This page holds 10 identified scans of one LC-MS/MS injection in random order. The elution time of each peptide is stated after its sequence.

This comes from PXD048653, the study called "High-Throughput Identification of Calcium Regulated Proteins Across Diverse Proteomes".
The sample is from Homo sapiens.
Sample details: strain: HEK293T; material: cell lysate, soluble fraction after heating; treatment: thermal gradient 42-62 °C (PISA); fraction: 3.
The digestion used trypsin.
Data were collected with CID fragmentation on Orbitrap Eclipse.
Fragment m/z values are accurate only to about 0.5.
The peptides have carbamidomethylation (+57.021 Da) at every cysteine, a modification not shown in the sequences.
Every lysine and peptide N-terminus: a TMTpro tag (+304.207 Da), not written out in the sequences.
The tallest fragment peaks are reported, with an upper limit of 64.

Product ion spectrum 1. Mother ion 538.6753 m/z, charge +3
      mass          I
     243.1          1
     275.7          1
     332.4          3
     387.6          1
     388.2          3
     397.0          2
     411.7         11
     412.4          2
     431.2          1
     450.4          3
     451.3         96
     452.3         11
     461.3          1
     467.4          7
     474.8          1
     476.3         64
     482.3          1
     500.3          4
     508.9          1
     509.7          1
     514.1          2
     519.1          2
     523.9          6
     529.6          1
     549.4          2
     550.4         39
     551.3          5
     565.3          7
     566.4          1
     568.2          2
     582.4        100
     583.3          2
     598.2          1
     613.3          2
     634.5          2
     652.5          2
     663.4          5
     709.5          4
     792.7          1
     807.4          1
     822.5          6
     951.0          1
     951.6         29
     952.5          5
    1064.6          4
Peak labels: y1 +K = 451.3, y2 +V = 550.4, y3 +L = 663.4, y3++ = 332.4, y4++ +E = 397.0, b2 +FL = 565.3, b4 +SG = 709.5, b5 +L = 822.5, b5++ = 411.7, b6 +E = 951.6, b6++ = 476.3, b7 +L = 1064.6, b6-H2O++ = 467.4, b7-H2O++ = 523.9, y2 iso1 = 551.3, b2 iso1 = 566.4, b6 iso1 = 952.5
Top candidate: FLSGLELVK, near certain
Elution time: 151.1 minutes

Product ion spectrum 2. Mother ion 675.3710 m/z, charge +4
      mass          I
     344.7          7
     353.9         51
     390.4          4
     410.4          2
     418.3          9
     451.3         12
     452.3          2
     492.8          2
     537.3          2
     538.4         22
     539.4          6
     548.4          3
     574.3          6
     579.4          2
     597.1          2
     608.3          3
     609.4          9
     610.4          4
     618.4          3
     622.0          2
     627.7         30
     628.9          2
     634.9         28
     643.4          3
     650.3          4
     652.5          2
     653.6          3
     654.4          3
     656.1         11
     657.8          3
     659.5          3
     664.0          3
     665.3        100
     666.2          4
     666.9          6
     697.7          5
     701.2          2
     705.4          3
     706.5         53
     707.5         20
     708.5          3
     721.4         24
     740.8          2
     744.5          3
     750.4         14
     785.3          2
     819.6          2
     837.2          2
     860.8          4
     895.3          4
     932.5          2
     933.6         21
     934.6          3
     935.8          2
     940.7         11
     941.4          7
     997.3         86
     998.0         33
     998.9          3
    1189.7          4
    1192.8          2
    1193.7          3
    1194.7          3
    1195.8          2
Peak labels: y1 +K = 451.3, y2 +S = 538.4, y3 +A = 609.4, y4 +P = 706.5, y4++ = 353.9, y5 +L = 819.6, b2++ +KP = 418.3, b11++ = 940.7, b11+++ = 627.7, b12++ +L = 997.3, b12+++ = 665.3, b14+++ +PA = 721.4, b15+++ +S = 750.4, y1 iso1 = 452.3, y2 iso1 = 539.4, y3 iso1 = 610.4, y4 iso1 = 707.5
Top candidate: KPRPSEGDEDCLPASK, near certain
Elution time: 35.7 minutes

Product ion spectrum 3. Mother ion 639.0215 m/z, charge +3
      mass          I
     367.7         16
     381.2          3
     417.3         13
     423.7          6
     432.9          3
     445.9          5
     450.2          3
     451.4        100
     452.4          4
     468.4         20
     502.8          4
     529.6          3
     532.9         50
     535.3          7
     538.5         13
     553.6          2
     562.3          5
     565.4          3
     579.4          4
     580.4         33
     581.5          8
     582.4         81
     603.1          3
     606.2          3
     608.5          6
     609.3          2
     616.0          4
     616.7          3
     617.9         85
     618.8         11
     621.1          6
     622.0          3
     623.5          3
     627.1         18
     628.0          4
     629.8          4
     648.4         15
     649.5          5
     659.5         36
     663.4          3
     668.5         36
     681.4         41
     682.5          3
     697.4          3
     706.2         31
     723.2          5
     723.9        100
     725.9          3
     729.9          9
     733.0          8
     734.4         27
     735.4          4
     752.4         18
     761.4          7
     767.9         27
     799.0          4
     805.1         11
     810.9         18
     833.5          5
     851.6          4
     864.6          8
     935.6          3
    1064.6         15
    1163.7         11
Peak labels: y1 +K = 451.4, y2 +E = 580.4, y3 +T = 681.4, y4 +A = 752.4, y5 +V = 851.6, b5 = 864.6, b6 +A = 935.6, b6++ = 468.4, b7 +E = 1064.6, b7++ = 532.9, b8 +V = 1163.7, b8++ = 582.4, b9++ +A = 617.9, b10++ +T = 668.5, y3-H2O = 663.4, y4-H2O = 734.4, y5-H2O = 833.5, b10-H2O++ = 659.5, b11-H2O++ = 723.9, y1 iso1 = 452.4, y2 iso1 = 581.5, y3 iso1 = 682.5
Top candidate: ESLTEAEVATEK, near certain
Elution time: 55.2 minutes

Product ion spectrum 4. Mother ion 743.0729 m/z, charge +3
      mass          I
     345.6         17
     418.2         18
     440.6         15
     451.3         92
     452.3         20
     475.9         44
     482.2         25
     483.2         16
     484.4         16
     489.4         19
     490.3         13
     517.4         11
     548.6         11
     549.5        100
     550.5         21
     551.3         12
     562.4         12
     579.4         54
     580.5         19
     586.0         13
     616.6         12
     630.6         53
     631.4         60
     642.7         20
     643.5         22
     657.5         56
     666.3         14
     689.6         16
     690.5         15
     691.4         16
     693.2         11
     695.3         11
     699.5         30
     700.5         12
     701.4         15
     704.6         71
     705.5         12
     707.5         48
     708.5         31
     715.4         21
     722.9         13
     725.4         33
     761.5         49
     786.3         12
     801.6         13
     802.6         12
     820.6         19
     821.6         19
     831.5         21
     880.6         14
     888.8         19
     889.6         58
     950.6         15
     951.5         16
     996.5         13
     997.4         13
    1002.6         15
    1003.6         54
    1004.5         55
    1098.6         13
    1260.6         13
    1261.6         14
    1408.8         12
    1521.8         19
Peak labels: y1 +K = 451.3, y2 +Q = 579.4, y3 +Q = 707.5, y4 +I = 820.6, b3 +DQF = 695.3, b6 +ALA = 950.6, b6++ = 475.9, b7++ +M(ox) = 549.5, b8 +Y = 1260.6, b9++ +F = 704.6, y2-NH3 = 562.4, y1 iso1 = 452.3, y2 iso1 = 580.5
Top candidate: DQFALAM(ox)YFIQQK, near certain
Elution time: 157.0 minutes

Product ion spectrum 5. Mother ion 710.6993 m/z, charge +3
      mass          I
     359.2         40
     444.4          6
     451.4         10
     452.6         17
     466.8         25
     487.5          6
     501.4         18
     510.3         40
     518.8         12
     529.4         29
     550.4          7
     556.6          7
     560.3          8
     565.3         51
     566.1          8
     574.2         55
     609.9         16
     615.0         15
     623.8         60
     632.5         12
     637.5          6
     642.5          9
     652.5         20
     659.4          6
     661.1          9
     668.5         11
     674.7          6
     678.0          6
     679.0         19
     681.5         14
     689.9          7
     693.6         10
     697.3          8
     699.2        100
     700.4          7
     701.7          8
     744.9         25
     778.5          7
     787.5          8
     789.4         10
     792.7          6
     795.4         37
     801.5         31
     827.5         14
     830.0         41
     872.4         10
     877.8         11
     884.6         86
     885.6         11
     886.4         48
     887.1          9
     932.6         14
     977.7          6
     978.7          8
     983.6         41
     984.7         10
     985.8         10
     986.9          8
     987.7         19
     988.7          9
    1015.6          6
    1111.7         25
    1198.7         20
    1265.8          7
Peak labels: y3 +PSR = 359.2, y5 +GI = 529.4, y6 +I = 642.5, y8 +QG = 827.5, y9 +G = 884.6, y10 +V = 983.6, y11 +Q = 1111.7, y11++ = 556.6, y12 +S = 1198.7, y13++ +H = 668.5, b2 +NM = 550.4, b4 +MN = 795.4, b5 +H = 932.6, b5++ = 466.8, b6++ +S = 510.3, b7++ +Q = 574.2, b8++ +V = 623.8, b9++ +G = 652.5, b11++ +QG = 744.9, b12++ +I = 801.5, b13++ +G = 830.0, b14++ +I = 886.4, b16++ +PS = 978.7, y13-H2O++ = 659.4, b8-H2O++ = 615.0, b3 or y7-H2O = 681.5, y9 iso1 = 885.6, y10 iso1 = 984.7
Top candidate: NMMNHSQVGQGIGIPSR, near certain
Elution time: 50.1 minutes

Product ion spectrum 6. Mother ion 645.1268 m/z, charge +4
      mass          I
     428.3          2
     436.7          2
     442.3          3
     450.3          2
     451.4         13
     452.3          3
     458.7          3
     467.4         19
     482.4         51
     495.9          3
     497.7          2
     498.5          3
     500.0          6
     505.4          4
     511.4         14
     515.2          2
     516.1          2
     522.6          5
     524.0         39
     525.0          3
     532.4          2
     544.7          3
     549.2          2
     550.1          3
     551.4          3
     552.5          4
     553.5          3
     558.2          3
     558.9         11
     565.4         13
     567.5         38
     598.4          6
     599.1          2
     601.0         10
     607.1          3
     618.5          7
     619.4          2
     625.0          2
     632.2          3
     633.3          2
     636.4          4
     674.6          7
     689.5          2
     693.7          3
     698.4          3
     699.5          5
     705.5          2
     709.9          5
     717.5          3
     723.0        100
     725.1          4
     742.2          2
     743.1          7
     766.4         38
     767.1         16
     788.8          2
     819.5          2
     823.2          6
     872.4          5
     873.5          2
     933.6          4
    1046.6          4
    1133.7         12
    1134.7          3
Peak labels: y1 +K = 451.4, y4++ +MDK = 565.4, y5++ +A = 601.0, y7++ +PF = 723.0, y7+++ = 482.4, y8++ +S = 766.4, y8+++ = 511.4, y9++ +L = 823.2, b2 +TV = 505.4, b3 +L = 618.5, b6 +SNN = 933.6, b6++ = 467.4, b7 +L = 1046.6, b7++ = 524.0, b8 +S = 1133.7, b8++ = 567.5, y1 iso1 = 452.3, b3 iso1 = 619.4, b8 iso1 = 1134.7
Top candidate: TVLSNNLSPFAMDKK, near certain
Elution time: 108.8 minutes

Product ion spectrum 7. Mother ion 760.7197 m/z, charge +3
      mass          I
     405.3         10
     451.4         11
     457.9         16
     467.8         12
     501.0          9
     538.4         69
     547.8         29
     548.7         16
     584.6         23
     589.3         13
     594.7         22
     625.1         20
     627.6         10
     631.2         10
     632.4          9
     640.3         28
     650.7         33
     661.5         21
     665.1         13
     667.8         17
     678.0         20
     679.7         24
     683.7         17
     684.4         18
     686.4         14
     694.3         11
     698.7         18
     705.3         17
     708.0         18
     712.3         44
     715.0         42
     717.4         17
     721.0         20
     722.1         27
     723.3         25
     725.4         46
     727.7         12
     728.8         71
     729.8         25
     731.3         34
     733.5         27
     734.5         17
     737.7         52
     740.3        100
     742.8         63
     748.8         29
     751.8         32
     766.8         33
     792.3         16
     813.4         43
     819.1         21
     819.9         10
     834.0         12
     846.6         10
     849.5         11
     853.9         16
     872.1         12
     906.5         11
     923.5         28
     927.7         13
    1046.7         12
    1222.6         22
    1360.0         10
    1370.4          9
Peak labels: y1 +K = 451.4, y2 +S = 538.4, y4 +SS = 712.3, y5 +T = 813.4, y6++ +T = 457.9, y11++ = 679.7, b4 = 661.5, b6 +MM = 923.5, b8++ +NG = 547.8, b9 +Q = 1222.6, b10++ +G = 640.3, b11++ +S = 683.7, b15++ = 872.1, b12-H2O++ = 725.4, b16-H2O++ = 906.5
Top candidate: STPAMMNGQGSTTSSSK, near certain
Elution time: 30.8 minutes

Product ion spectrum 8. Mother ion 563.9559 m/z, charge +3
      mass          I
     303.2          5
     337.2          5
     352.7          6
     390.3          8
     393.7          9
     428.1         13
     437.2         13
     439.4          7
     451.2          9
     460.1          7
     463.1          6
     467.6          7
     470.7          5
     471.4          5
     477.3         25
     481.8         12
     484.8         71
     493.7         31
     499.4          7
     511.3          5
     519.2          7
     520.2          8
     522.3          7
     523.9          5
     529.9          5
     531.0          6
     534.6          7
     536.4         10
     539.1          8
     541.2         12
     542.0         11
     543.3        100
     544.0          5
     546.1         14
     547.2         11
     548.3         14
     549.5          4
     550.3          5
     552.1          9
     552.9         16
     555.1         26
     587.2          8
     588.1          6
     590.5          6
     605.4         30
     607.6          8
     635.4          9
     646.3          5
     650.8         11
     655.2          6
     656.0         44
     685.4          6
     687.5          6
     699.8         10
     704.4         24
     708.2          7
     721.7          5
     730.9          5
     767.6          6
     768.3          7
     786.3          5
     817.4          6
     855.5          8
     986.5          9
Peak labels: y3 +SQR = 390.3, y4 +S = 477.3, y5 +Q = 605.4, y6 +V = 704.4, y6++ = 352.7, y7 +L = 817.4, b4 = 786.3, b6 +SL = 986.5, b6++ = 493.7, b7++ +V = 543.3, b9++ +QS = 650.8, b5-H2O = 855.5, b6-H2O++ = 484.8, a2 = 451.2
Top candidate: SSCFSLVQSSQR, near certain
Elution time: 45.4 minutes

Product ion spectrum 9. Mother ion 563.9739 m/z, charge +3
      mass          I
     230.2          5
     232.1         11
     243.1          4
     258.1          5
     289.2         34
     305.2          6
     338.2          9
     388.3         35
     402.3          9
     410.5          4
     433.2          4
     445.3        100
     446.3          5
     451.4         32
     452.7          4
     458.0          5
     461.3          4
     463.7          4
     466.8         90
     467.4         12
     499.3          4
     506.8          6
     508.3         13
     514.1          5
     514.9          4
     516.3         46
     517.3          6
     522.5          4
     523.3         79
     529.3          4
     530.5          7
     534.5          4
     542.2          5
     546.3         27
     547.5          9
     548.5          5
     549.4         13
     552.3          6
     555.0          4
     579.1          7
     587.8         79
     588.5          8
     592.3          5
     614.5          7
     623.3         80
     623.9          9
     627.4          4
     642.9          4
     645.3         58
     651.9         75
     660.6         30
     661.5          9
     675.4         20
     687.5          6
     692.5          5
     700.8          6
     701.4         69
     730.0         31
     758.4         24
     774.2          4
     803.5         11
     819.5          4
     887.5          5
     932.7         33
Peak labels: y2 +GR = 232.1, y3 +G = 289.2, y4 +V = 388.3, y5 +G = 445.3, y6 +A = 516.3, y7 +E = 645.3, y8 +L = 758.4, y9 +E = 887.5, y10++ +Q = 508.3, b2 +AG = 433.2, b3 +L = 546.3, b4 +E = 675.4, b4++ = 338.2, b5 +Q = 803.5, b5++ = 402.3, b7++ +EL = 523.3, b8++ +E = 587.8, b9++ +A = 623.3, b10++ +G = 651.9, b11++ +V = 701.4, b12++ +G = 730.0, y5 iso1 = 446.3, y6 iso1 = 517.3, b3 iso1 = 547.5
Top candidate: AGLEQELEAGVGGR, near certain
Elution time: 78.2 minutes

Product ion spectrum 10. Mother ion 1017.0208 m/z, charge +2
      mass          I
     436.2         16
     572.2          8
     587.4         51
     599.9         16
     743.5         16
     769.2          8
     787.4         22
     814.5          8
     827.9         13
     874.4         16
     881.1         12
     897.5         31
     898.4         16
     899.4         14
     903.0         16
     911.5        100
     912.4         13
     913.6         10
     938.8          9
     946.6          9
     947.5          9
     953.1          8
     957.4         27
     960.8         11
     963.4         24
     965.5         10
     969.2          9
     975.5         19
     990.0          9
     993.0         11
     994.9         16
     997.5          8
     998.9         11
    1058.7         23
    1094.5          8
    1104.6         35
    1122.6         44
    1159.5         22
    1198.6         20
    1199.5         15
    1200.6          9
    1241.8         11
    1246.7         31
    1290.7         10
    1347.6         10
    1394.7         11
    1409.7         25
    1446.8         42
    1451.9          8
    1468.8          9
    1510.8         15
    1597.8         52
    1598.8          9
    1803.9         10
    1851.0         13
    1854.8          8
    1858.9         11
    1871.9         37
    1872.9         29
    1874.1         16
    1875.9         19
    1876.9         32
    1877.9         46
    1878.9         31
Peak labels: y5 = 587.4, y7 +GV = 743.5, y8 +A = 814.5, y9 +P = 911.5, y10 +F = 1058.7, y12 +ST = 1246.7, y13 +Y = 1409.7, y14 +T = 1510.8, y15 +S = 1597.8, b1 +M = 436.2, b4 +STY = 787.4, b5 +S = 874.4, b6 +T = 975.5, b7 +F = 1122.6, b9 +PA = 1290.7, b10 +G = 1347.6, b11 +V = 1446.8, b15 = 1858.9, b4-H2O = 769.2, b6-H2O = 957.4, b7-H2O = 1104.6, a6 = 947.5, a7 = 1094.5, y9 iso1 = 912.4, y15 iso1 = 1598.8
Top candidate: MSTYSTFPAGVPVSER, near certain
Elution time: 79.1 minutes